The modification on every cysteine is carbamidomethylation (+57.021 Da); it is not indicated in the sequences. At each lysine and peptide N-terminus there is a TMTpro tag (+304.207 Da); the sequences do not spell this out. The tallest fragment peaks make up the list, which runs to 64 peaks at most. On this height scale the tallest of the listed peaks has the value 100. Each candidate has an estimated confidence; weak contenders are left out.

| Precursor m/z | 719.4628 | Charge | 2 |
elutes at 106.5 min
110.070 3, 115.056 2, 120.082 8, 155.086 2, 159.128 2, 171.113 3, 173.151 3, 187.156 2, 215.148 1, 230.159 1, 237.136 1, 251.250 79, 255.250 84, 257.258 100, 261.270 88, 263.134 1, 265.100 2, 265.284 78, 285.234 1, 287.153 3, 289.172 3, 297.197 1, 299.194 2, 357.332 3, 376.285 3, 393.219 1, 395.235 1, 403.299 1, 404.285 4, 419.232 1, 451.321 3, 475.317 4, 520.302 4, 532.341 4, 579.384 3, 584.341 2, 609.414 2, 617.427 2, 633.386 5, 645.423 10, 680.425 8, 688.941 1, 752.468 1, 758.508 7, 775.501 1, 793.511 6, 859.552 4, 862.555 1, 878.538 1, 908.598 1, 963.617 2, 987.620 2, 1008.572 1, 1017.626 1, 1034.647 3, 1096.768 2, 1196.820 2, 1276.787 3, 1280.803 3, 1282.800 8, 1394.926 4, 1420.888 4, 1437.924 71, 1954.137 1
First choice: VAGLLTQK, probability 90%
Elemental formula: C53[13C]14H118N12[15N]4O17 | Backbone bonds with an ion: 7 of 7 | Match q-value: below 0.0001 | Stretches of unproven order: none
Peak assignments:
110.070 3 = ?, 115.056 2 = ?, 120.082 8 = ?, 155.086 2 = ?, 159.128 2 = ?, 171.113 3 = ?, 173.151 3 = ?, 187.156 2 = ?, 215.148 1 = ?, 230.159 1 = ?, 237.136 1 = ?, 251.250 79 = ?, 255.250 84 = ?, 257.258 100 = ?, 261.270 88 = ?, 263.134 1 = ?, 265.100 2 = ?, 265.284 78 = ?, 285.234 1 = ?, 287.153 3 = ?, 289.172 3 = ?, 297.197 1 = ?, 299.194 2 = ?, 357.332 3 = ?, 376.285 3 = a1, 393.219 1 = ?, 395.235 1 = ?, 403.299 1 = ?, 404.285 4 = b1, 419.232 1 = ?, 451.321 3 = y1, 475.317 4 = b2, 520.302 4 = ?, 532.341 4 = b3, 579.384 3 = y2, 584.341 2 = ?, 609.414 2 = ?, 617.427 2 = a4, 633.386 5 = ?, 645.423 10 = b4, 680.425 8 = y3, 688.941 1 = ?, 752.468 1 = ?, 758.508 7 = b5, 775.501 1 = y4-18, 793.511 6 = y4, 859.552 4 = b6, 862.555 1 = ?, 878.538 1 = ?, 908.598 1 = ?, 963.617 2 = y6, 987.620 2 = b7, 1008.572 1 = ?, 1017.626 1 = y7-17, 1034.647 3 = y7, 1096.768 2 = ?, 1196.820 2 = ?, 1276.787 3 = ?, 1280.803 3 = ?, 1282.800 8 = ?, 1394.926 4 = ?, 1420.888 4 = ?, 1437.924 71 = p, 1954.137 1 = ?

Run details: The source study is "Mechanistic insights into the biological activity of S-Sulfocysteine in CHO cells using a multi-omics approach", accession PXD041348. The sample derives from Cricetulus griseus. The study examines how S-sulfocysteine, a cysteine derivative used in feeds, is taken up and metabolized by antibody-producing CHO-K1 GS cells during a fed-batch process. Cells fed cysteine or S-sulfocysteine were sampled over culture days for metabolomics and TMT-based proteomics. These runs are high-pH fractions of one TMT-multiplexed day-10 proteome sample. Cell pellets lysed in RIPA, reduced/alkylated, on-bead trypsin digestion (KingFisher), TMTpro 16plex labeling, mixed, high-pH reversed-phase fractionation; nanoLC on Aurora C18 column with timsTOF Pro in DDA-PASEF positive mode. Sample conditions: run type: fraction series; strain: CHO-K1 GS; material: cells; extract: tryptic peptides, high pH reversed-phase fraction; fraction: fraction 4. Protease used: trypsin. MS instrument: timsTOF Pro.